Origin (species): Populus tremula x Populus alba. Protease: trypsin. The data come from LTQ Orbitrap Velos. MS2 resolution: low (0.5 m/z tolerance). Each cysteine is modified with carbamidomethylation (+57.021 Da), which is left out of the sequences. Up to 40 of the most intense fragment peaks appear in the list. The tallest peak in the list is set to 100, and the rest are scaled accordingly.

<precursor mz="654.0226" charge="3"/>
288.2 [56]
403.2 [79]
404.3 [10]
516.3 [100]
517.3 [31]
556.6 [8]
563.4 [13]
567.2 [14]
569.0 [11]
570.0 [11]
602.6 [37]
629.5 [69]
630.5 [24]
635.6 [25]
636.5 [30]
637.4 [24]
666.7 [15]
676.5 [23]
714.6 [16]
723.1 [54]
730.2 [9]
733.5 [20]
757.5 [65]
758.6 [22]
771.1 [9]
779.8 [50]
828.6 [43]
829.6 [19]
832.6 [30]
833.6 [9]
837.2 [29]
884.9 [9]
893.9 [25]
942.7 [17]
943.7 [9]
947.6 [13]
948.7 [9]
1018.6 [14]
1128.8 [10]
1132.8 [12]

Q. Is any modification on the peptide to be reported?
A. No, nothing to report.

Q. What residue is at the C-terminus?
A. Arginine [R].

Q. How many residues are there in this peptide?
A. Residues: 18.

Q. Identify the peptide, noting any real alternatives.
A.
1. KAYEALGVDANAQLLDIR - 0.99

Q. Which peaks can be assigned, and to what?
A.
288.2: y2
403.2: y3
516.3: y4
629.5: y5
757.5: y6
828.6: y7
942.7: y8
1128.8: y10
563.4: b5
676.5: b6
733.5: b7
832.6: b8
947.6: b9
1018.6: b10
1132.8: b11
567.2: b11 2+
602.6: b12 2+
666.7: b13 2+
723.1: b14 2+
779.8: b15 2+
837.2: b16 2+
893.9: b17 2+
556.6: y10-NH3 2+
404.3: y3 isotope
517.3: y4 isotope
630.5: y5 isotope
758.6: y6 isotope
829.6: y7 isotope
833.6: b8 isotope
943.7: y8 isotope
948.7: b9 isotope